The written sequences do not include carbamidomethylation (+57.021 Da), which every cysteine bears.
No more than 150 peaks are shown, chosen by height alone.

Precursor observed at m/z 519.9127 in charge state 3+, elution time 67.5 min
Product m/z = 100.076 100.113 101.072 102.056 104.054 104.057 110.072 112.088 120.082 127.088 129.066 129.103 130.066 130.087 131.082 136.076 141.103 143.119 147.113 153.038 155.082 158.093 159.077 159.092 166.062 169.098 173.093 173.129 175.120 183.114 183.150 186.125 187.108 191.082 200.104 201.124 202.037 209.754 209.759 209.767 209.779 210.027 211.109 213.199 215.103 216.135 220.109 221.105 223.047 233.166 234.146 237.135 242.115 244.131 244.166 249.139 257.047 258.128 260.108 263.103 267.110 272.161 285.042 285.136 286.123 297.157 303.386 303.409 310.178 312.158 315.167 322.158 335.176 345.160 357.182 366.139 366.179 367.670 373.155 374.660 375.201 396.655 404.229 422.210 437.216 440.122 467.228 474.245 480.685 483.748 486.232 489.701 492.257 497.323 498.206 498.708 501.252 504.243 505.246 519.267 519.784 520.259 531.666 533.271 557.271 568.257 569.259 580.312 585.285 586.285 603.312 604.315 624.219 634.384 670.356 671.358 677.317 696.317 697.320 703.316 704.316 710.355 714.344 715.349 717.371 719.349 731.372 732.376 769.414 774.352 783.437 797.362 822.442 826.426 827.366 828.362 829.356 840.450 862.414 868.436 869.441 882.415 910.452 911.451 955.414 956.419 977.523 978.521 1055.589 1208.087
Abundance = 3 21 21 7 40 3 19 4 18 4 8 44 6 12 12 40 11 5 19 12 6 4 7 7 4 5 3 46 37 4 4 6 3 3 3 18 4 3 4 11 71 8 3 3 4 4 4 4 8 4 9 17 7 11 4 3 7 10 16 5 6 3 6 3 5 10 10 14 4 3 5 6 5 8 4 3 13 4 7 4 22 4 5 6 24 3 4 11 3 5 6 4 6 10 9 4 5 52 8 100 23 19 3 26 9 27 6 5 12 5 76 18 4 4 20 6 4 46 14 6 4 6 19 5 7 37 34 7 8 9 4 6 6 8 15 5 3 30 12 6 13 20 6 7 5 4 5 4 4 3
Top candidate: VHEAMQMQVEAER
Posterior probability: 99%
Modified residues: none; Monoisotopic mass: 1556.7075 Da; Explained intensity: 33%; Bond coverage: 10 of 12; Species: Drosophila melanogaster; Residues the ladder does not order: V1-H2, A11-E12
Peak labels:
- y1, 175.120
- y3, 375.201
- y4, 504.243
- y5, 603.312
- y6, 731.372
- y7, 862.414
- b2, 237.135
- b3, 366.179
- b4, 437.216
- b5, 568.257
- b6, 696.317
- b7, 827.366
- b8, 955.414
- y1-NH3, 158.093
- y4-H2O, 486.232
- y6-NH3, 714.344
- y6-H2O++, 357.182
- imm. Q, 101.072
- imm. E, 102.056
- imm. M, 104.054
- imm. H, 110.072
- imm. R-NH3, 112.088
- y4 isotope, 505.246
- b5 isotope, 569.259
- y5 isotope, 604.315
- b6 isotope, 697.320
- y6-NH3 isotope, 715.349
- y6 isotope, 732.376
- b7 isotope, 828.362
- b8 isotope, 956.419

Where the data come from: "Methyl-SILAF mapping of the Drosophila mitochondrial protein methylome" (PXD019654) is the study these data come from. organism=Drosophila melanogaster. Proteins were cut into peptides with trypsin. Fragment ions were generated by HCD.